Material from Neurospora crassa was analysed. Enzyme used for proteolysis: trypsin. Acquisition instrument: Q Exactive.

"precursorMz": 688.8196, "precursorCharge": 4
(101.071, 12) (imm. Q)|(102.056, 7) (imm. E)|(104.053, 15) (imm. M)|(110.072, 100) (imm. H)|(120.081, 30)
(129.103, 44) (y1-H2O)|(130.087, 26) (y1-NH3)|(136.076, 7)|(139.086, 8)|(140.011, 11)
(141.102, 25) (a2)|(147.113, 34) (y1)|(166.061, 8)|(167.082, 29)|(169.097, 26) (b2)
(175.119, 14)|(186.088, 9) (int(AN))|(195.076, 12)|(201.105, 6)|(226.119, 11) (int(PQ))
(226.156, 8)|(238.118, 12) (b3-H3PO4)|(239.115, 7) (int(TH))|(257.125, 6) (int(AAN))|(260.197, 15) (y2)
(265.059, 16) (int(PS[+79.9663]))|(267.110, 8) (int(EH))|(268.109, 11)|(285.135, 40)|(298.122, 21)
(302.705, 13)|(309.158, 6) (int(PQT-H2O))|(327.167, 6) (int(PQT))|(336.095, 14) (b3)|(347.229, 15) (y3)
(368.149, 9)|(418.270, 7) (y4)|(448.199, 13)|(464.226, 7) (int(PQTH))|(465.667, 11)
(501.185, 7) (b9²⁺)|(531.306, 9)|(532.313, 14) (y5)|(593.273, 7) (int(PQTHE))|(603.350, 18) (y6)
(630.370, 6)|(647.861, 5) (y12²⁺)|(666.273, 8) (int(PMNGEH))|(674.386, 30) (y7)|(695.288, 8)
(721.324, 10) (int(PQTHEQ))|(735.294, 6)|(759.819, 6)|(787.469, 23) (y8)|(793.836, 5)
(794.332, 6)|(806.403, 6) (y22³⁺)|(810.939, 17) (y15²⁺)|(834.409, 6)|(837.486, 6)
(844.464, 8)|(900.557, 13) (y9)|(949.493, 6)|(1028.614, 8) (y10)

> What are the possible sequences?
APS[+79.9663]PMNGEHMPQTHEQLLAANASLK
Confidence in the match: confident
Not ruled out: none in contention